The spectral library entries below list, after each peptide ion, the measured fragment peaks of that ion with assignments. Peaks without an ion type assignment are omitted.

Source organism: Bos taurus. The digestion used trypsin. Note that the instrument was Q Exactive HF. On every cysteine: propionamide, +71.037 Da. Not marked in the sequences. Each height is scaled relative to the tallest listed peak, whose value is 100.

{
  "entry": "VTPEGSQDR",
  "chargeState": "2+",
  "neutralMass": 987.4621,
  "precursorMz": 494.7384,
  "masses": [70.066, 72.081, 173.129, 175.119, 181.097, 183.113, 199.108, 201.123, 227.103, 290.146, 385.673, 394.680, 418.203, 445.203, 505.233, 562.257, 614.239, 673.289, 691.300, 788.353],
  "heights": [34, 13, 26, 9, 2, 1, 15, 20, 17, 2, 6, 100, 2, 4, 2, 32, 2, 2, 19, 26],
  "annotation": ["immonium P", "immonium V", "a2", "y1", "TP-H2O internal", "b2-H2O", "TP internal", "b2", "PE internal", "y2", "y7-H2O++", "y7++", "y3", "y8++", "y4", "y5", "PEGSQD internal", "y6-H2O", "y6", "y7"]
}
Reliability: 99%

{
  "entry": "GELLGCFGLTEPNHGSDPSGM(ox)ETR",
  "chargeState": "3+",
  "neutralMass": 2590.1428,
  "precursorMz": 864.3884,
  "masses": [187.071, 272.161, 276.166, 300.156, 470.264, 608.241, 700.796, 729.355, 793.351, 815.840, 840.382, 868.895, 872.384, 900.895, 942.426, 974.428, 974.924, 1052.425, 1057.968, 1061.458, 1089.964, 1146.507, 1336.589, 1400.585],
  "heights": [60, 13, 20, 100, 7, 9, 32, 37, 76, 18, 8, 20, 8, 42, 13, 25, 35, 18, 23, 14, 71, 18, 9, 22],
  "annotation": ["b2", "a3", "y2", "b3", "b5", "PNHGSD internal", "y13++", "y7-CH4SO", "y7", "y15++", "y16-CH4SO++", "y17-CH4SO++", "y16++", "y17++", "y18-CH4SO++", "y18++", "y18++ iso1", "y10", "y20-CH4SO++", "y19++", "y20++", "y21++", "y13-CH4SO", "y13"]
}
Reliability: 99%